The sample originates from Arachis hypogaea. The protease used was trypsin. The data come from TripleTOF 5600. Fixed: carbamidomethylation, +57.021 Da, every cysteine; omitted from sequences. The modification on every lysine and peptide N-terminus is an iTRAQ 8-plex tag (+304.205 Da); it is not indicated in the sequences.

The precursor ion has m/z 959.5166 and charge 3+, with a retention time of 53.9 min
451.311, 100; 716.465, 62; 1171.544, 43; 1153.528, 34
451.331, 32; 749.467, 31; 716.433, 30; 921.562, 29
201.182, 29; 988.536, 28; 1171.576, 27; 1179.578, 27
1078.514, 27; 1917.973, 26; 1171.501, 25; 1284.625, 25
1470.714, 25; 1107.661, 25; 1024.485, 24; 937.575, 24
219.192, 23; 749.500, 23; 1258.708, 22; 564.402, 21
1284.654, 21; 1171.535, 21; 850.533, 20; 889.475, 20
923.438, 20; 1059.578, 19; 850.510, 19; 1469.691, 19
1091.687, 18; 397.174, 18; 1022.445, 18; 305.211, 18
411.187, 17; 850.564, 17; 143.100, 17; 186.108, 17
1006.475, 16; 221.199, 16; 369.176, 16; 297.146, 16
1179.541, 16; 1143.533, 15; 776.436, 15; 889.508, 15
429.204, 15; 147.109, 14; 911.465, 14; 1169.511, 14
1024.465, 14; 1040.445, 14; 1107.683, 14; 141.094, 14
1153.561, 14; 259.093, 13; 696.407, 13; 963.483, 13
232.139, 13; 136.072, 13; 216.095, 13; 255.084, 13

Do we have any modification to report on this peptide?
No.

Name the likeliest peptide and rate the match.
SGETEDTFIADLSVGLSTGQIK
Match confidence: 0.99

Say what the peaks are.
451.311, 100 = y1; 716.465, 62 = none; 1171.544, 43 = b8; 1153.528, 34 = b8-H2O
451.331, 32 = none; 749.467, 31 = y4; 716.433, 30 = none; 921.562, 29 = none
201.182, 29 = none; 988.536, 28 = none; 1171.576, 27 = none; 1179.578, 27 = none
1078.514, 27 = none; 1917.973, 26 = none; 1171.501, 25 = none; 1284.625, 25 = b9
1470.714, 25 = b11; 1107.661, 25 = y8; 1024.485, 24 = none; 937.575, 24 = y6
219.192, 23 = none; 749.500, 23 = none; 1258.708, 22 = none; 564.402, 21 = y2
1284.654, 21 = none; 1171.535, 21 = none; 850.533, 20 = y5; 889.475, 20 = none
923.438, 20 = b6; 1059.578, 19 = none; 850.510, 19 = none; 1469.691, 19 = none
1091.687, 18 = none; 397.174, 18 = none; 1022.445, 18 = none; 305.211, 18 = intact tag
411.187, 17 = none; 850.564, 17 = none; 143.100, 17 = none; 186.108, 17 = none
1006.475, 16 = b7-H2O; 221.199, 16 = none; 369.176, 16 = none; 297.146, 16 = none
1179.541, 16 = none; 1143.533, 15 = none; 776.436, 15 = none; 889.508, 15 = none
429.204, 15 = none; 147.109, 14 = none; 911.465, 14 = none; 1169.511, 14 = none
1024.465, 14 = b7; 1040.445, 14 = none; 1107.683, 14 = none; 141.094, 14 = none
1153.561, 14 = none; 259.093, 13 = none; 696.407, 13 = none; 963.483, 13 = none
232.139, 13 = none; 136.072, 13 = none; 216.095, 13 = none; 255.084, 13 = none

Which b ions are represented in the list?
b6, b7, b8, b9 and b11.